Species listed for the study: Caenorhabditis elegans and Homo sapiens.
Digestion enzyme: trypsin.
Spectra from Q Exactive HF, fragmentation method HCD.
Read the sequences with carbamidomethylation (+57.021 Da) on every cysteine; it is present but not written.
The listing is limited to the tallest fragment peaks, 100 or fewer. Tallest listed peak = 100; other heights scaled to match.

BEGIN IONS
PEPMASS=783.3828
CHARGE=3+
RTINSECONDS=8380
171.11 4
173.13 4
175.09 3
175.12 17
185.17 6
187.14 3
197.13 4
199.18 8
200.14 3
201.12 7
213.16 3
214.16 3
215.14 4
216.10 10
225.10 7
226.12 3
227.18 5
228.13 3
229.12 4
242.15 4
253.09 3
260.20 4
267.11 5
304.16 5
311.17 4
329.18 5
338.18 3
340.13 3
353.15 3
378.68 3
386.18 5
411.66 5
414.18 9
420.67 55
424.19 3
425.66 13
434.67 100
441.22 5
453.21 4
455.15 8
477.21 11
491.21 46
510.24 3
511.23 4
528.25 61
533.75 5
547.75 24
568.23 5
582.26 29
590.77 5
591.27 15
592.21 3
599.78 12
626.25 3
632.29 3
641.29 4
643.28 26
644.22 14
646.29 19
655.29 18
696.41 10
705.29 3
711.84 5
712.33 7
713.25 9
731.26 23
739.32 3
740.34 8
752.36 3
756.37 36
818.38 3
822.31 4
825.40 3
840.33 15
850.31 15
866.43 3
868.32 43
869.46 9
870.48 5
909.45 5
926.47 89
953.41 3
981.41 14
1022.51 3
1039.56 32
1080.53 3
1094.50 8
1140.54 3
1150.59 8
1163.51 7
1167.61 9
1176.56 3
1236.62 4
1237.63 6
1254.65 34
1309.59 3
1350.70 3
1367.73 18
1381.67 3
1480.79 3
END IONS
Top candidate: [Acetyl]-SFHDDSHILSQLGILDSHER
P(correct): 99%
Theoretical neutral mass: 2347.1193 Da | Matched intensity: 82% | Cleavages seen: 16 of 19 | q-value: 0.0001 | Protein's organism: Caenorhabditis elegans | Measured neutral mass: 2347.127 Da | Stretches of unproven order: S1-H3
Interpreted peaks: 171.11 LG internal; 173.13 LS-CO internal; 175.12 y1; 199.18 IL-CO internal; 201.12 LS internal; 214.16 QL-CO internal; 216.10 SQ internal; 225.10 SH internal; 227.18 IL internal; 229.12 LD internal; 242.15 QL internal; 253.09 HD internal; 267.11 HE internal; 304.16 y2; 311.17 LSQ-H2O internal; 329.18 LSQ internal; 338.18 SHI internal; 340.13 DSH internal; 378.68 y6 2+; 386.18 a3; 414.18 b3; 424.19 y3-NH3; 425.66 b7-H2O 2+; 434.67 b7 2+; 441.22 y3; 453.21 DSHI internal; 455.15 HDDS internal; 491.21 b8 2+; 510.24 y4-H2O; 511.23 y4-NH3; 528.25 y4; 547.75 b9 2+; 582.26 b10-H2O 2+; 591.27 b10 2+; 626.25 y5-NH3; 643.28 y5; 644.22 b5; 646.29 b11-H2O 2+; 655.29 b11 2+; 711.84 b12 2+; 712.33 b12 2+ 13C; 713.25 b6-H2O; 731.26 b6; 740.34 b13 2+; 756.37 y6; 840.33 a7; 850.31 b7-H2O; 868.32 b7; 869.46 y7; 909.45 y8-NH3; 926.47 y8; 953.41 a8; 981.41 b8; 1039.56 y9; 1094.50 b9; 1150.59 y10-NH3; 1163.51 b10-H2O; 1167.61 y10; 1237.63 y11-NH3; 1254.65 y11; 1309.59 b11; 1350.70 y12-NH3; 1367.73 y12